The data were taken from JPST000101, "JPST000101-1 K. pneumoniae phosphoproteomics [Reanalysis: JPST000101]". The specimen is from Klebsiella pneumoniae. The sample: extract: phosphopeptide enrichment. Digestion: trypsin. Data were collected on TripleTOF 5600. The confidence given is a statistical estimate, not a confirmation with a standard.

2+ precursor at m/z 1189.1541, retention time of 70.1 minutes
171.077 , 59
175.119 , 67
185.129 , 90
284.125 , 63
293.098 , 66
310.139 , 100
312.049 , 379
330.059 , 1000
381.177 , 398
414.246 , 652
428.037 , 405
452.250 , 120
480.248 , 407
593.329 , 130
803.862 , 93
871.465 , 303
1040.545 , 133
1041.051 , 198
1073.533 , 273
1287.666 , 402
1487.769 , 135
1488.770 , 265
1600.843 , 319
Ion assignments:
y1+ +R: 175.12
y4+ +APA: 414.25
y9+: 871.47
y11+ +SD: 1073.53
y13+ +TL: 1287.67
y15+ +TV: 1487.77
y16+ +L: 1600.84
y21++: 1040.55
b2+ +IA: 185.13
internal-PDA: 284.13
internal-PPD: 310.14
internal-PPDA: 381.18
internal-PPDAV: 480.25
internal-PPDAVL: 593.33
y21++ isotope: 1041.05
Sequence: IALPPDAVLTVTLSDASLADAPAR, fairly confident, 90%
Modified residues: none
Precursor mass error: +1.5 ppm
Share of listed intensity explained: 61%
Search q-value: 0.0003
Observed mass: 2376.294 Da